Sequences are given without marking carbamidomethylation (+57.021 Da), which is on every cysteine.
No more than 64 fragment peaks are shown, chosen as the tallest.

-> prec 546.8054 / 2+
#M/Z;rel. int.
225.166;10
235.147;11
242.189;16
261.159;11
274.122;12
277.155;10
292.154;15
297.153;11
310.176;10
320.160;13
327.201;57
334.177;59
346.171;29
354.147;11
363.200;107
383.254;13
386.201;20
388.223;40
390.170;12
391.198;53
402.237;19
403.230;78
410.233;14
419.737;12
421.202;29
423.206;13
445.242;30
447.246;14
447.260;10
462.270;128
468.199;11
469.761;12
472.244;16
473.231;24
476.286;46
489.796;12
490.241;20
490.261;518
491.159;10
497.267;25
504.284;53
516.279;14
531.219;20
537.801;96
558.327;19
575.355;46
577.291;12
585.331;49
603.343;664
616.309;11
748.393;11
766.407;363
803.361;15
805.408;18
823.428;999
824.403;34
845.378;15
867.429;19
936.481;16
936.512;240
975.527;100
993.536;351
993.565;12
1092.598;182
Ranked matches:
  VGLGYLSLDR, probability 99%
Modifications: none
Calculated monoisotopic mass: 1091.5975 Da
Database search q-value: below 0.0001
From protein: UvrABC system protein A (Amuc_2176, B2UPV5)
Position in protein: 1353-1362
Observed mass: 1091.596 Da
Order not fixed by the main ion series: L8-R10
Fragment assignments:
823.428 → y(7)
603.343 → b(6)
490.261 → b(5)
766.407 → y(6)
993.536 → y(9)
936.512 → y(8)
1092.598 → prec
462.270 → a(5)
975.527 → y(9)-H2O
537.801 → prec-H2O²⁺
403.230 → y(3)
334.177 → int. LGY
327.201 → b(4)
391.198 → int. GLGY
585.331 → b(6)-H2O
575.355 → a(6)
497.267 → y(9)²⁺
473.231 → y(4)-NH3
386.201 → y(3)-NH3
805.408 → y(7)-H2O
472.244 → y(4)-H2O
242.189 → a(3)
748.393 → y(6)-H2O
277.155 → int. YL
447.260 → int. LGYL

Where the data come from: Material from Akkermansia muciniphila ATCC BAA-835 was analysed. Recorded for this sample: strain: ATCC BAA-835; treatment: monoculture; medium: BHI base medium; material: cell pellet; time: 24 h. Peptides were generated by digestion with trypsin. Run on timsTOF Pro.